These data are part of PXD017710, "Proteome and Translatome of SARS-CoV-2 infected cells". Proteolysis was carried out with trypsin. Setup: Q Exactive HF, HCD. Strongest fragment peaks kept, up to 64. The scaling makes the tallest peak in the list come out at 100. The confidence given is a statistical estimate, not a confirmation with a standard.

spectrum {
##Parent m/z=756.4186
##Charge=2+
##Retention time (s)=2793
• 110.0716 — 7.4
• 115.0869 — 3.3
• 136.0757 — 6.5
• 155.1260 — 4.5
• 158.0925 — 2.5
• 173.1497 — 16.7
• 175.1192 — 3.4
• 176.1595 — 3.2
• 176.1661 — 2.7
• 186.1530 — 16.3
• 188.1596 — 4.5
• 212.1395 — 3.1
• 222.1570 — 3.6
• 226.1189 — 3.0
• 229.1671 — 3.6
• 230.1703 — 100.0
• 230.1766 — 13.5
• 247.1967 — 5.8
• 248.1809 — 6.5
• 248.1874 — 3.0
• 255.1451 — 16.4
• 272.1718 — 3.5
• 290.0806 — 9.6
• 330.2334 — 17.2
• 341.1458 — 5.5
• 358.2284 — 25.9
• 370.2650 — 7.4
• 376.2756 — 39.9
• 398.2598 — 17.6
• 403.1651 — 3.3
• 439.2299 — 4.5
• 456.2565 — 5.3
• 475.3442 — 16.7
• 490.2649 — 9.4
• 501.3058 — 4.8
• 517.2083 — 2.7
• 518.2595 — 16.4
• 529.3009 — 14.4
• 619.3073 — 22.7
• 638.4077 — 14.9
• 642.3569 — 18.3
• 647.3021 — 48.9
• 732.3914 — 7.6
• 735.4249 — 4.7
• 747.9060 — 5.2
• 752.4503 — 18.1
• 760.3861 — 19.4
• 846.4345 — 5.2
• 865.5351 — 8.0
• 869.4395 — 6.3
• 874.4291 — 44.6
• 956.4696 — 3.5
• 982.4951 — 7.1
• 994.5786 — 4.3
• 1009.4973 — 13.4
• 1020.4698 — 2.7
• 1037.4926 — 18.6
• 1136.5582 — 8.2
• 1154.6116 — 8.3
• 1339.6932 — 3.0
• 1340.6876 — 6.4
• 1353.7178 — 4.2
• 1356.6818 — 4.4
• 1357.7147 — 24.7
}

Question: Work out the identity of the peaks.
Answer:
m/z 376.2756: y1
m/z 475.3442: y2
m/z 638.4077: y3
m/z 752.4503: y4
m/z 865.5351: y5
m/z 994.5786: y6
m/z 1154.6116: y7
m/z 358.2284: b1
m/z 518.2595: b2
m/z 647.3021: b3
m/z 760.3861: b4
m/z 874.4291: b5
m/z 1037.4926: b6
m/z 1136.5582: b7
m/z 735.4249: y4-17
m/z 1020.4698: b6-17
m/z 330.2334: a1
m/z 490.2649: a2
m/z 619.3073: a3
m/z 732.3914: a4
m/z 846.4345: a5
m/z 1009.4973: a6
m/z 747.9060: parent-17(2+)
m/z 290.0806: internal C[+57.0215]E
m/z 403.1651: internal C[+57.0215]EI
m/z 517.2083: internal C[+57.0215]EIN
m/z 136.0757: imm. Y
m/z 230.1703: cleaved tag

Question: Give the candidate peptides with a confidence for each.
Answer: [+229.1629]-QC[+57.0215]EINYVK[+229.1629] - 99%

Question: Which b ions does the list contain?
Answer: b1, b2, b3, b4, b5, b6 and b7.